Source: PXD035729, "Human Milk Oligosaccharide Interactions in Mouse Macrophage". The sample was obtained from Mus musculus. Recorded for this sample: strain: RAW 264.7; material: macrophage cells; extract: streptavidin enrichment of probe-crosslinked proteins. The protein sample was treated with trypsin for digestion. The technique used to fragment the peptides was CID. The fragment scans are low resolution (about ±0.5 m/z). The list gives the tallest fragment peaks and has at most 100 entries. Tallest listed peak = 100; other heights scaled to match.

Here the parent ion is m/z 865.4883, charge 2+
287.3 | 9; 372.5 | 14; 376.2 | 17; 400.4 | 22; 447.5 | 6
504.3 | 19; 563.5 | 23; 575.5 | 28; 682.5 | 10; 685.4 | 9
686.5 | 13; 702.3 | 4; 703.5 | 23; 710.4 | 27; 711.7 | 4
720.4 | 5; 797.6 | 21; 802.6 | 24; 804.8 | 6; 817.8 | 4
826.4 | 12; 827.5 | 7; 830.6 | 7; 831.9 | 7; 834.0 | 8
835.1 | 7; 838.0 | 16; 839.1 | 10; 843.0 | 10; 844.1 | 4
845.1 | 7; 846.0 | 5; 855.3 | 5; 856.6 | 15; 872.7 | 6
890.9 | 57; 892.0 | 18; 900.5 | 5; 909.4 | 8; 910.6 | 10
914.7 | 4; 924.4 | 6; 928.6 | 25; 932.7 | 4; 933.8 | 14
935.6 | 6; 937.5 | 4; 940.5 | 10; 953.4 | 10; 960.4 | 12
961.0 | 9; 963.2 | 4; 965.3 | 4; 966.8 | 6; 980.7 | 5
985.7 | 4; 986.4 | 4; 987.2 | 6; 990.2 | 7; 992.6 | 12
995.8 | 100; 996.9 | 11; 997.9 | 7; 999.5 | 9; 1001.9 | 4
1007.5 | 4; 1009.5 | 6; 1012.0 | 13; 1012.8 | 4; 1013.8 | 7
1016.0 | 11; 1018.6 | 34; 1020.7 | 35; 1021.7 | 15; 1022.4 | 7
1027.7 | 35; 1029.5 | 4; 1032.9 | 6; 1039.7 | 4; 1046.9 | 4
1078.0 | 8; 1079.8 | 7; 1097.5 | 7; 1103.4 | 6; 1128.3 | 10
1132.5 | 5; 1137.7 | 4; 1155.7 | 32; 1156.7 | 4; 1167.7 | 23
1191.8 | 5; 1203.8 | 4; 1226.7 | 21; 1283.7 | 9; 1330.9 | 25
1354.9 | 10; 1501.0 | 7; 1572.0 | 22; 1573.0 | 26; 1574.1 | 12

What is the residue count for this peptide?
Length: 12 residues.

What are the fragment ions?
1027.7: b7
1020.7: y8
1155.7: b8
575.5: y4
710.4: b4
1330.9: y10
928.6: b6
802.6: y6
563.5: b3
703.5: y5
1167.7: y9
400.4: b2
1226.7: b9
797.6: b5
504.3: y3
376.2: y1
1021.7: y8 13C
856.6: precursor-H2O^2
372.5: a2
686.5: y5-NH3
682.5: a4
910.6: b6-H2O
1354.9: b11
1283.7: b10
287.3: b1
685.4: y5-H2O
447.5: y2
1137.7: b8-H2O
1156.7: b8 13C

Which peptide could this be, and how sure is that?
(tmt)-GIYFSMVQAGAK(tmt)
Probability: 99%

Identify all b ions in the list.
b1, b2, b3, b4, b5, b6, b7, b8, b9, b10 and b11.